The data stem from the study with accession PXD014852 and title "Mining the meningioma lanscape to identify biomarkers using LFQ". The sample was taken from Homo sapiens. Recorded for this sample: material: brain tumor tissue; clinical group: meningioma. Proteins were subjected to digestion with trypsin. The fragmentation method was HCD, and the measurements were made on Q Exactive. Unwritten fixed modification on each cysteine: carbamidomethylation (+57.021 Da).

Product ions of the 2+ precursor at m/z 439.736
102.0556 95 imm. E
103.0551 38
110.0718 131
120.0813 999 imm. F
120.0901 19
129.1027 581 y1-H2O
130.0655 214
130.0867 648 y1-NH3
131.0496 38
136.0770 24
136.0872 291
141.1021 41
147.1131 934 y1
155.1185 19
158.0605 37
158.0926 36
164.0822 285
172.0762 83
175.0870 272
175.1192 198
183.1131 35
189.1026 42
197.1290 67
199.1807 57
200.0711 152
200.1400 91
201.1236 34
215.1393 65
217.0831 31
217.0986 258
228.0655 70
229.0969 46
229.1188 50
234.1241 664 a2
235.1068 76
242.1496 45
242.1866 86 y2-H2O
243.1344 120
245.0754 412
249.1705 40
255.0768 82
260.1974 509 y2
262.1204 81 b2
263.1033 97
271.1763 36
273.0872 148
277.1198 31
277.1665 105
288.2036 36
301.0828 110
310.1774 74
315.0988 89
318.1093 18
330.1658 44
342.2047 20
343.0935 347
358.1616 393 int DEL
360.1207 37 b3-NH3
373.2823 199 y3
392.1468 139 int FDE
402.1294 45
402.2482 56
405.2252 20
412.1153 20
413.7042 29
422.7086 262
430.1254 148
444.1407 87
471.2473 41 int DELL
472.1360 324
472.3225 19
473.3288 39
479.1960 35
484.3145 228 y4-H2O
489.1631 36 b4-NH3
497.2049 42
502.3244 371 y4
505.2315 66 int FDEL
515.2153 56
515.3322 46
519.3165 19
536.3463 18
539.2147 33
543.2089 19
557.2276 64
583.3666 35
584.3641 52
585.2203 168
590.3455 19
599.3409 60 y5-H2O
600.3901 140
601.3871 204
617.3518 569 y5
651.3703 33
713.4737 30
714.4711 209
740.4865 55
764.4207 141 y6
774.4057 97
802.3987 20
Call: NFDELLK (99%)
Modifications: none; Calculated mass: 877.4545 Da; Intensity explained: 49%; Bonds covered: 6 of 6; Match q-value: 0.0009; From protein: Cellular retinoic acid-binding protein 1 (CRABP1, P29762); Organism: Homo sapiens; Order not fixed by the main ion series: none